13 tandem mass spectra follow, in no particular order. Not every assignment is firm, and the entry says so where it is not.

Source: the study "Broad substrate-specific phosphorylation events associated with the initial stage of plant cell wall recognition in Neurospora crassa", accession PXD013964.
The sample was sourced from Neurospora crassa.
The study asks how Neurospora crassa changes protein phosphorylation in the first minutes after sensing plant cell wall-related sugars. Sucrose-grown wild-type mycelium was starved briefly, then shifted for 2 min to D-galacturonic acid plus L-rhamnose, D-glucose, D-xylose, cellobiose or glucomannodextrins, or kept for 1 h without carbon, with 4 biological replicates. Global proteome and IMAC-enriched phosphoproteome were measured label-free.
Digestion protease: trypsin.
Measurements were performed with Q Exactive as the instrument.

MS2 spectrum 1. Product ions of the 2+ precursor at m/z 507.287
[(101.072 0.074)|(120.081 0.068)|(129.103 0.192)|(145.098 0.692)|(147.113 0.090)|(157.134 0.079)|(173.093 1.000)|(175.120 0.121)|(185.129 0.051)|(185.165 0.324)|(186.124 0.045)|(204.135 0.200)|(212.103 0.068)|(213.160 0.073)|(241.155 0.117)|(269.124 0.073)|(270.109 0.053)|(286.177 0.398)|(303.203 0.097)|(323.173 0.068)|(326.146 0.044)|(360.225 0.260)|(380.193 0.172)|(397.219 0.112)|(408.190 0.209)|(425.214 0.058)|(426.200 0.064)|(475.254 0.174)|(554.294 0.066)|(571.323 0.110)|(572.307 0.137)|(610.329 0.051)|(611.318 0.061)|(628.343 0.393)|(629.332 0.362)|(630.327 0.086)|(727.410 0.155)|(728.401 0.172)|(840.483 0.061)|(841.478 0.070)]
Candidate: TALVGPN[Deamidated]GVGK
How sure: 98%
What each peak is: 173.093 b2, 145.098 a2, 286.177 b3, 629.332 y7, 185.165 int(LV-CO), 360.225 y4, 204.135 y2, 129.103 y1-H2O, 475.254 y5, 728.401 y8, 572.307 y6, 303.203 y3, 147.113 y1, 157.134 int(AL-CO), 213.160 int(LV), 841.478 y9, 426.200 int(PN[Deamidated]GVG), 270.109 int(GPN[Deamidated]), 185.129 int(AL), 186.124 y2-H2O

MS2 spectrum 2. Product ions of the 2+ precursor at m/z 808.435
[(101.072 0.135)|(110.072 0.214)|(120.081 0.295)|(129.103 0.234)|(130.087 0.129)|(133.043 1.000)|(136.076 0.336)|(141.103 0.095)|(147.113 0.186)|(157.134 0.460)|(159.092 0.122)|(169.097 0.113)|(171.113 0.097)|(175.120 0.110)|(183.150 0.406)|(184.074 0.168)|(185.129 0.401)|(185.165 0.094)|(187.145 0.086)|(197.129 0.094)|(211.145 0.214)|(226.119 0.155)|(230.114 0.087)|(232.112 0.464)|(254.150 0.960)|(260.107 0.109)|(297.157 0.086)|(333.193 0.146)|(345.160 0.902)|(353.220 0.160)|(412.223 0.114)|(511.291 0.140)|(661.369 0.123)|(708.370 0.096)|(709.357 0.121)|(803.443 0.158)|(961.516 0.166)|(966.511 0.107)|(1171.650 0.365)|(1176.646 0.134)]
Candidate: AIC[Carbamidomethyl]VPISNVNTLWK via the M+1 peak
How sure: 99%
What each peak is: 133.043 imm C(cam), 345.160 b3, 157.134 a2, 185.129 b2, 1171.650 y10, 129.103 y1-H2O, 147.113 y1, 961.516 y8, 333.193 y2, 511.291 int(PISNV), 130.087 y1-NH3, 661.369 y5, 159.092 imm W, 412.223 int(PISN)

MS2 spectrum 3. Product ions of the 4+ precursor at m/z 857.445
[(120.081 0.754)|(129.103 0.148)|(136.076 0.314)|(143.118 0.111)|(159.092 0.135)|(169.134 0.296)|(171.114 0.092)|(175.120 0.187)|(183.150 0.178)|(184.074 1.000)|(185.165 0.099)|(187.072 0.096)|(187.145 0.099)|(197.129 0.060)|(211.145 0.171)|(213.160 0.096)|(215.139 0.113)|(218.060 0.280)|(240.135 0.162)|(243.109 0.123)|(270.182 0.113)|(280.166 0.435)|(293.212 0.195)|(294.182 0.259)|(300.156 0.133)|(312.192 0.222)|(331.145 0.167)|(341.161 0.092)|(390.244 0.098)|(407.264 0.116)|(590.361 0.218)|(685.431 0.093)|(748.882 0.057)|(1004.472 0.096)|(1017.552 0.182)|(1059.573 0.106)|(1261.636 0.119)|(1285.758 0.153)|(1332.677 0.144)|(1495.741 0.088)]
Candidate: DAYNQLLEGLFGAPLTILYASDNGNAISLSKR via the M+2 peak
How sure: 50%
Close rivals: DAYN[Deamidated]QLLEGLFGAPLTILYASDNGNAISLSKR via the M+1 peak 30%; DAYNQ[Deamidated]LLEGLFGAPLTILYASDNGNAISLSKR via the M+1 peak 5%
What each peak is for the leading candidate: 120.081 imm F, 136.076 imm Y, 294.182 int(PLT-H2O), 312.192 int(PLT), 590.361 y5, 175.120 y1, 1332.677 y13, 300.156 int(LEG), 243.109 int(GNA), 1261.636 y12, 1059.573 y10, 390.244 y3, 187.072 b2, 1004.472 b9, 685.431 y6-H2O, 1495.741 y14

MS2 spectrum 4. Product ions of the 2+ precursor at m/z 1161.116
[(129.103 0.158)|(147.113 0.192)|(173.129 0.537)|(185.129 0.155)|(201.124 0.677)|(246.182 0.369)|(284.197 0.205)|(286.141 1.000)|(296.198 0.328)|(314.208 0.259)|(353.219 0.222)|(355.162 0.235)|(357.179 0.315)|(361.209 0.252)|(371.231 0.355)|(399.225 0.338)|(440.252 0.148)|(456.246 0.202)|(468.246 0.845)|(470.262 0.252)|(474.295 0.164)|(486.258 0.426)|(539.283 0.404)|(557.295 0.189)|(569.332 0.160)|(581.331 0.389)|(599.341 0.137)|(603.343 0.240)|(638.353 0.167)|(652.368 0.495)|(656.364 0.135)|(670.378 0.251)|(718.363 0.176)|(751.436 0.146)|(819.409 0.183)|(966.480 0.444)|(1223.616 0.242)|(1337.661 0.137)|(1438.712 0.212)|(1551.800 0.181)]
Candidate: SILGDIAVLTNGTVFTDELDVK via the M+1 peak
How sure: 99%
What each peak is: 286.141 int(LGD), 468.246 b5-H2O, 201.124 b2, 173.129 a2, 652.368 b7-H2O, 966.480 y8, 486.258 b5, 581.331 b6-H2O, 246.182 y2, 371.231 b4, 399.225 int(ILGD), 296.198 b3-H2O, 357.179 int(GDIA), 314.208 b3, 361.209 y3, 670.378 b7, 1223.616 y11, 353.219 b4-H2O, 1438.712 y13, 284.197 int(ILG), 147.113 y1, 819.409 y7, 1551.800 y14, 718.363 y6, 474.295 y4, 129.103 y1-H2O, 185.129 int(IA), 751.436 b8-H2O, 599.341 b6, 1337.661 y12

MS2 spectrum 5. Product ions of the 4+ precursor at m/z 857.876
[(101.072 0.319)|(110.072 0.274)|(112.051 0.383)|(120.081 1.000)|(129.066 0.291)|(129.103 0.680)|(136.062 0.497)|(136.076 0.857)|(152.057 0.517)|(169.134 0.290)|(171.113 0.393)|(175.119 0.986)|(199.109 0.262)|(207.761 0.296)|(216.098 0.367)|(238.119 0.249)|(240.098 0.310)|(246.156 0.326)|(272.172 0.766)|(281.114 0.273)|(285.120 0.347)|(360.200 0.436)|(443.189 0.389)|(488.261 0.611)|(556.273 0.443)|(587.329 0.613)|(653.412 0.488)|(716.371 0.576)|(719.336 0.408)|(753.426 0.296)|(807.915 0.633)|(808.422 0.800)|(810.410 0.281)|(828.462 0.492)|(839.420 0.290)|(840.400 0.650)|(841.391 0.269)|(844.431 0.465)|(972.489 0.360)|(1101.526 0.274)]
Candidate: TNS[Phospho]SAIYPTGSSMVNGHGNNQQEQQEVQNAR via the M+2 peak
How sure: 40%
Close rivals: TNSS[Phospho]AIYPTGSSMVNGHGNNQQEQQEVQNAR via the M+2 peak 25%; TNS[Phospho]SAIYPTGSSMVN[Deamidated]GHGNNQQEQQEVQNAR via the M+1 peak 5%; something unlisted 30%
What each peak is for the leading candidate: 175.119 y1, 136.076 imm Y, 587.329 y5, 488.261 y4, 716.371 y6, 844.431 y7, 556.273 b6-H3PO4, 360.200 y3, 719.336 b7-H3PO4, 171.113 int(PT-CO), 443.189 b5-H3PO4, 216.098 b2, 972.489 y8, 285.120 b3-H3PO4, 246.156 y2, 101.072 imm Q, 1101.526 y9, 110.072 imm H, 199.109 int(PT)

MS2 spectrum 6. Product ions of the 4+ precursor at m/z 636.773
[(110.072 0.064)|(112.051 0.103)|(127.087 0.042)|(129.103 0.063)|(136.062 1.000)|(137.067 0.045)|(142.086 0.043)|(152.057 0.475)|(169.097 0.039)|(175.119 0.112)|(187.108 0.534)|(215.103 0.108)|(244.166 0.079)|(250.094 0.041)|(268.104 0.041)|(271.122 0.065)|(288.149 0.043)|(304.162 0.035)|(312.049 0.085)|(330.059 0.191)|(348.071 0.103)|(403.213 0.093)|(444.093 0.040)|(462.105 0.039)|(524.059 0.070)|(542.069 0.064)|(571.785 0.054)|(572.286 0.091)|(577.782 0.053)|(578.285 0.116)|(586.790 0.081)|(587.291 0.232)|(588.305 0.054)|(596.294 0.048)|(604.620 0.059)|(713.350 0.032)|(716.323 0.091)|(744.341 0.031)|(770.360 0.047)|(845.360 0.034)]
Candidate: DVADGDHQKETEVNGHDDAVS[Phospho]PK via the M+1 peak
How sure: 25%
Close rivals: something unlisted 75%
What each peak is: 187.108 a2, 215.103 b2, 244.166 y2, 110.072 imm H, 129.103 y1-H2O, 713.350 y7-H3PO4

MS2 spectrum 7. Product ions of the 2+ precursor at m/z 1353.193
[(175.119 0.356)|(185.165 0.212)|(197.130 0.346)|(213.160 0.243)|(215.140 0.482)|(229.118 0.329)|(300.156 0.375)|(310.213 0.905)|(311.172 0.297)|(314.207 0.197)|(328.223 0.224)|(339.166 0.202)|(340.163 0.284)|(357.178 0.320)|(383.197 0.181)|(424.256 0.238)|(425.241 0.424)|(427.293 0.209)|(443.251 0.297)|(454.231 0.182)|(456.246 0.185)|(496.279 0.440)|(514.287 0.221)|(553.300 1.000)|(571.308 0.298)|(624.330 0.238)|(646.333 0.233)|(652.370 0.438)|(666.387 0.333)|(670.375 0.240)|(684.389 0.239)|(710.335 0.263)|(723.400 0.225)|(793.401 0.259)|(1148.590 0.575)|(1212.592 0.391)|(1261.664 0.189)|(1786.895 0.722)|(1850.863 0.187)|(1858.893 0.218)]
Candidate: ITIVEAGVAPGGGAWLGGQLFSAM[Oxidation]VMR via the M+1 peak
How sure: 65%
Close rivals: ITIVEAGVAPGGGAWLGGQLFSAMVM[Oxidation]R via the M+1 peak 25%
What each peak is for the leading candidate: 310.213 b3-H2O, 1148.590 y11-CH4SO, 215.140 b2, 1212.592 y11, 300.156 int(VEA), 175.119 y1, 197.130 b2-H2O, 666.387 b7-H2O, 357.178 int(VEAG), 443.251 int(TIVE), 340.163 int(PGGGA), 710.335 y6, 793.401 y7-CH4SO, 684.389 b7, 646.333 y6-CH4SO, 328.223 b3, 427.293 b4, 314.207 int(TIV)

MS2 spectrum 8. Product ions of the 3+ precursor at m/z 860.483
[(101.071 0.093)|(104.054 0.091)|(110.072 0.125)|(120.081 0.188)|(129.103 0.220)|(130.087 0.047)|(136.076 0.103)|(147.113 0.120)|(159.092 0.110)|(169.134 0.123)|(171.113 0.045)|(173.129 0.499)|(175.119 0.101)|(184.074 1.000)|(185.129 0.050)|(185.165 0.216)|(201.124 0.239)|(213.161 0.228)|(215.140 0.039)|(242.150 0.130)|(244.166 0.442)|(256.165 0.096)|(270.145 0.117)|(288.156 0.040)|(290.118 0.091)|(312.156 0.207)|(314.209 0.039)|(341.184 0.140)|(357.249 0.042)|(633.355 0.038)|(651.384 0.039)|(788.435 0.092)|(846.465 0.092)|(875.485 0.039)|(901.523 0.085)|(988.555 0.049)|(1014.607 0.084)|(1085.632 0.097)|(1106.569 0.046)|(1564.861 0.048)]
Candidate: VLTPVDLYIGGVEHAILHLLYSR via the M+1 peak
How sure: 90%
What each peak is: 213.161 b2, 185.165 a2, 312.156 int(PVD), 110.072 imm H, 136.076 imm Y, 175.119 y1, 1085.632 y9, 788.435 y6, 901.523 y7, 1014.607 b9, 1564.861 b15, 651.384 y5, 314.209 b3

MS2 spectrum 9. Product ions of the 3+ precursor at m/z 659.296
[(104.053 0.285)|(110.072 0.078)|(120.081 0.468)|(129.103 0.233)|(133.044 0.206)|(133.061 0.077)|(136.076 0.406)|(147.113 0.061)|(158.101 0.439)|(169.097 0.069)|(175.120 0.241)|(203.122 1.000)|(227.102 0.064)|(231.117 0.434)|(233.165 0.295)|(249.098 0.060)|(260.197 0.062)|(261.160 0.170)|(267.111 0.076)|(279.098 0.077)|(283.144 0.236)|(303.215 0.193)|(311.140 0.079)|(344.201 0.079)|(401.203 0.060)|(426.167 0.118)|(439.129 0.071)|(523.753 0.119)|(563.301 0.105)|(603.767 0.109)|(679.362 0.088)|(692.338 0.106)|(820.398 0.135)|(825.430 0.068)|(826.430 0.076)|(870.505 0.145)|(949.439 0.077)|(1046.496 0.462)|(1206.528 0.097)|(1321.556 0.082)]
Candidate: MVLFYDC[Carbamidomethyl]PEQEMEKR via the M+1 peak
How sure: 99%
What each peak is: 203.122 a2, 120.081 imm F, 1046.496 y8, 231.117 b2, 136.076 imm Y, 233.165 int(LF-CO), 104.053 imm M, 175.120 y1, 283.144 int(FY-CO), 133.044 imm C(cam), 303.215 y2, 261.160 int(LF), 820.398 y6, 523.753 y8^2, 426.167 int(FYD), 603.767 y9^2, 692.338 y5, 563.301 y4, 1206.528 y9, 1321.556 y10, 311.140 int(FY), 344.201 b3, 279.098 int(YD), 949.439 y7, 439.129 int(YDC[Carbamidomethyl]), 227.102 int(PE)

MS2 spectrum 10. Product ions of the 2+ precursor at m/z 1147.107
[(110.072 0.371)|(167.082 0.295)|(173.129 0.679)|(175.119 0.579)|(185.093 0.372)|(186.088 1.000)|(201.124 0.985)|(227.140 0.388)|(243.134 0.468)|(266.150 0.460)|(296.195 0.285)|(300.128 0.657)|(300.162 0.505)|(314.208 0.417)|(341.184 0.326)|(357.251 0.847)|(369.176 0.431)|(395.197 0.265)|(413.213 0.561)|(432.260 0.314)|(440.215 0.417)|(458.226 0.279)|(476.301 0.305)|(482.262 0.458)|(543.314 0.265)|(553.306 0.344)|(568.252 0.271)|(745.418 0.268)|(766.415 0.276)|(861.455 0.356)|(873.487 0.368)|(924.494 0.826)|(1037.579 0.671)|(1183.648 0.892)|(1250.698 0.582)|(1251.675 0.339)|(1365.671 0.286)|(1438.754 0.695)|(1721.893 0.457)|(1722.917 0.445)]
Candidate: SLLEGAPSVGMGGVISANGTHPIK via the M+1 peak
How sure: 90%
What each peak is: 186.088 int(AN), 201.124 b2, 357.251 y3, 924.494 y9, 1438.754 y15, 173.129 a2, 1037.579 y10, 1250.698 y13, 243.134 int(LE), 482.262 b5-H2O, 1721.893 y18, 314.208 b3, 185.093 int(PS), 110.072 imm H, 861.455 y18^2, 553.306 b6-H2O, 341.184 int(PSVG), 476.301 y4-H2O, 167.082 int(PS-H2O), 296.195 b3-H2O, 766.415 y7

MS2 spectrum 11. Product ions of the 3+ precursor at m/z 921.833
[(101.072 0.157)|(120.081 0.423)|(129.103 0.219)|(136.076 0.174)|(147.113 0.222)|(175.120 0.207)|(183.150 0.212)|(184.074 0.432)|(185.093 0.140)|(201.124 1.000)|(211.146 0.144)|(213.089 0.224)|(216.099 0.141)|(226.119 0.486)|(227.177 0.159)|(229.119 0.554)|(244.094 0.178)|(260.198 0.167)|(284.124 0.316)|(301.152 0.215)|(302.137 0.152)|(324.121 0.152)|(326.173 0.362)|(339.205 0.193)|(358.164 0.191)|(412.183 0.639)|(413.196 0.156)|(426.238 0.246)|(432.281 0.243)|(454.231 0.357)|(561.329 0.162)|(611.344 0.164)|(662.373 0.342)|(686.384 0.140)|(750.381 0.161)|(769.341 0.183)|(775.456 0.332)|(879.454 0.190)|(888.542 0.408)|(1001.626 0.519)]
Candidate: DLEPDAQPQLSPLDQIILLTEATLK via the M+2 peak
How sure: 75%
Close rivals: DLEPDAQPQLSPLDQ[Deamidated]IILLTEATLK via the M+1 peak 5%; DLEPDAQPQ[Deamidated]LSPLDQIILLTEATLK via the M+1 peak 5%
What each peak is for the leading candidate: 201.124 a2, 412.183 int(PDAQ), 229.119 b2, 1001.626 y9, 888.542 y8, 326.173 int(PLD), 454.231 int(PLDQ), 662.373 y6, 775.456 y7, 284.124 int(PDA), 426.238 int(PQLS), 432.281 y4, 147.113 y1, 129.103 y1-H2O, 339.205 int(PQL), 358.164 b3, 769.341 b7, 260.198 y2, 561.329 y5, 101.072 imm Q, 302.137 int(TEA)

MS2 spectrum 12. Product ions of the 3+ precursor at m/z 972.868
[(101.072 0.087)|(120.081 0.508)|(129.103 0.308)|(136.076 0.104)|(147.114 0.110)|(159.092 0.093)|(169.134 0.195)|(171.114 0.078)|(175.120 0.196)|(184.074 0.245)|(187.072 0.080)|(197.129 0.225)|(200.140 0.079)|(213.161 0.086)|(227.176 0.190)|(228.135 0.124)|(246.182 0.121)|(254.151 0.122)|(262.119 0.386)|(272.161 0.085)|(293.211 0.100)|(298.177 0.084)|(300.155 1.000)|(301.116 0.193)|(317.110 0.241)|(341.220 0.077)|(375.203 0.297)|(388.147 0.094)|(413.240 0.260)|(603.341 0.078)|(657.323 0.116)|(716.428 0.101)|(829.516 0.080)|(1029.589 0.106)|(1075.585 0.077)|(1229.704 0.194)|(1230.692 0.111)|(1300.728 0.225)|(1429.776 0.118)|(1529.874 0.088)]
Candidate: ADIIFNILSNDAVVEASIAEILKNDVK via the M+2 peak
How sure: 85%
Close rivals: something unlisted 15%
What each peak is: 300.155 b3, 120.081 imm F, 262.119 int(FN), 129.103 y1-H2O, 375.203 int(IFN), 413.240 b4, 317.110 int(SND), 1300.728 y12, 1229.704 y11, 301.116 int(NDA), 227.176 int(II), 228.135 int(NI), 246.182 y2, 1429.776 y13, 657.323 b6-NH3, 147.114 y1, 1029.589 y9, 716.428 y6, 388.147 int(SNDA), 272.161 a3, 187.072 b2, 829.516 y7, 200.140 int(NI-CO), 171.114 int(AV), 603.341 y5, 341.220 int(NIL)

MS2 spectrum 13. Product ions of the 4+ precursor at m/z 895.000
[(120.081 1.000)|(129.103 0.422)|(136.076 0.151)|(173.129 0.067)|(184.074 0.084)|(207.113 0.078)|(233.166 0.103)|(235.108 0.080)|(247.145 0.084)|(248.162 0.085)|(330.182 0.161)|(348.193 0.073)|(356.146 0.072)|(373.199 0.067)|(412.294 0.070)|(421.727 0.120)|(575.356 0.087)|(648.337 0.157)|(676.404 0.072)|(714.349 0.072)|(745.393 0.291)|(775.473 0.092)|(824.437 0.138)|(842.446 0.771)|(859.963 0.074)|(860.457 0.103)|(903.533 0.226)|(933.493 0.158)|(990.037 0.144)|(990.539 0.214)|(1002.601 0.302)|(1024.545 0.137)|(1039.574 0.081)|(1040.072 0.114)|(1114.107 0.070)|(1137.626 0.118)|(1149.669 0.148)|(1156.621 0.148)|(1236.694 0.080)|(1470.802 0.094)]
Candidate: KVLAYTVAGVFLSFVIFATMRAFAKPPPATMTK via the M+3 peak
How sure: 99%
What each peak is: 120.081 imm F, 842.446 y8, 129.103 y1-H2O, 1002.601 b10, 745.393 y7, 903.533 b9, 990.539 y18^2 iso1, 933.493 y17^2, 648.337 y6, 136.076 imm Y, 1149.669 b11, 1156.621 y21^2, 990.037 y18^2, 824.437 y15^2, 1024.545 y10-NH3, 421.727 y8^2, 1040.072 y19^2 iso1, 860.457 y16^2 iso1, 775.473 b7, 575.356 b5, 248.162 y2, 247.145 int(VF), 1039.574 y19^2, 235.108 int(AY), 207.113 int(AY-CO), 859.963 y16^2, 348.193 int(LAY), 676.404 b6, 412.294 b4, 373.199 y7^2